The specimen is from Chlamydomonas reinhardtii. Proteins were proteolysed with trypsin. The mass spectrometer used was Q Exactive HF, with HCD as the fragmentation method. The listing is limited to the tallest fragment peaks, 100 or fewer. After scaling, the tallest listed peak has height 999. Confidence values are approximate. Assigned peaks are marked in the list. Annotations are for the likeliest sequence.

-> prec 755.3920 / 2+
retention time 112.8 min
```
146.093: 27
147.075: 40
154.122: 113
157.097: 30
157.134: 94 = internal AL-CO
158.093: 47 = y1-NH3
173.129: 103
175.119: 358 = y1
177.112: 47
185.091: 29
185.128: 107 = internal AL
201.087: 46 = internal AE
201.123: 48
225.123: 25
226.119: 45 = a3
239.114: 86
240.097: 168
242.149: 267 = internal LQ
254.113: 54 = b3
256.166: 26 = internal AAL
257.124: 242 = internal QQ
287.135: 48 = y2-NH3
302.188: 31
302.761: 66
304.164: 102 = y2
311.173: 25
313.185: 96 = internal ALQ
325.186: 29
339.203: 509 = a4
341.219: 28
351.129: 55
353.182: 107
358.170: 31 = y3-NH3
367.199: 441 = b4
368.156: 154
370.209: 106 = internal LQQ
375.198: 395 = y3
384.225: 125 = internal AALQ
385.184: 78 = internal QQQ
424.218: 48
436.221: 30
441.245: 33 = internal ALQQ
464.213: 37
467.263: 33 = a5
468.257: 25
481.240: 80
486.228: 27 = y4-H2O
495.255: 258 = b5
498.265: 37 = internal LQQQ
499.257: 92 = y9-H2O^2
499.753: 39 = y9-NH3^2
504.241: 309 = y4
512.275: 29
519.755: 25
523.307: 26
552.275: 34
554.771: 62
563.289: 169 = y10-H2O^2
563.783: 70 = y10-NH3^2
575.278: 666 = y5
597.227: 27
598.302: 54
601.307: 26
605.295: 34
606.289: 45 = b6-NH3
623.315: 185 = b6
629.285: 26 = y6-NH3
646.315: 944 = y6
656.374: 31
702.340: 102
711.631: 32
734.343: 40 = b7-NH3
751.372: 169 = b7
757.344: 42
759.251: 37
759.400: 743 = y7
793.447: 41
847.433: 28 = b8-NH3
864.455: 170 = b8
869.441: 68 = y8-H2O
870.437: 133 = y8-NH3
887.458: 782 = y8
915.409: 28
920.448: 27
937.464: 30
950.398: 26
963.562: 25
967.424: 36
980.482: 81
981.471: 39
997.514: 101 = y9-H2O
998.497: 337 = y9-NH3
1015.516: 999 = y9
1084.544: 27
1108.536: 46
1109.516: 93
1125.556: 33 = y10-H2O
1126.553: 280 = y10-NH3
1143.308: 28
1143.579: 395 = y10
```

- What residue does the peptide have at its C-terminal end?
  Residue: arginine (R).

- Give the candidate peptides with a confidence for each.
  - (pyro)-QAALQQQLAAEAER	99%

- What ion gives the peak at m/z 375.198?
  The m/z 375.198 peak is y3, meaning the last 3 residues (AER), charge 1+.